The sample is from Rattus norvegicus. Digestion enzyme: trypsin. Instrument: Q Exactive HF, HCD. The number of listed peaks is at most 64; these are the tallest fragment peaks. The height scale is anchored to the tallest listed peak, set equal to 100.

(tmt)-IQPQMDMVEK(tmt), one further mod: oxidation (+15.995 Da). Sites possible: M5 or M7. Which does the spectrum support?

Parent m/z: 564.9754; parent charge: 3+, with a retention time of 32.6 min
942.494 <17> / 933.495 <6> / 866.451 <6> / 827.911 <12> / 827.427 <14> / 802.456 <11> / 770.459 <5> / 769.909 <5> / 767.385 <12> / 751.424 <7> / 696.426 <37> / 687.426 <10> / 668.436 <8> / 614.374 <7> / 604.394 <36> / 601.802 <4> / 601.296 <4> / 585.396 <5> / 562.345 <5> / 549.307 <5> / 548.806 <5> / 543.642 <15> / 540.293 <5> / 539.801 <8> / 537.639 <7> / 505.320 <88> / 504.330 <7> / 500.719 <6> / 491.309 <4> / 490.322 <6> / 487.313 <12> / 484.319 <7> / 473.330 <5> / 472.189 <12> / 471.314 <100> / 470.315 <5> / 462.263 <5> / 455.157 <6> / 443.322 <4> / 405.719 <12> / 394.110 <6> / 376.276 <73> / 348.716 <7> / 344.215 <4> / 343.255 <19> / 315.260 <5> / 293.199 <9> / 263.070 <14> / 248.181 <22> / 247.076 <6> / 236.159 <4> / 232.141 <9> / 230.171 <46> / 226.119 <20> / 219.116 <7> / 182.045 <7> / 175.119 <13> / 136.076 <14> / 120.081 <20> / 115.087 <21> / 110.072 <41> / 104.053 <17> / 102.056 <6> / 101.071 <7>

The answer is M7, corresponding to (tmt)-IQPQMDM(ox)VEK(tmt). M7, not M5, is consistent with y4 at 751.424, y5 at 866.451 and b6 at 942.494.

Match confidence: 99%
Assignments: [(471.314, "b2"), (505.320, "y2"), (376.276, "y1"), (230.171, "cleaved tag"), (696.426, "b4"), (604.394, "y3"), (226.119, "int. QP"), (343.255, "b1"), (942.494, "b6"), (104.053, "imm M"), (543.642, "precursor-CH4SO 3+"), (263.070, "int. DM(ox)"), (487.313, "y2-H2O"), (472.189, "int. PQMD"), (802.456, "y5-CH4SO"), (687.426, "y4-CH4SO"), (751.424, "y4"), (101.071, "imm Q"), (933.495, "y6-CH4SO"), (102.056, "imm E"), (866.451, "y5"), (394.110, "int. MDM(ox)"), (247.076, "int. MD"), (315.260, "a1"), (443.322, "a2")]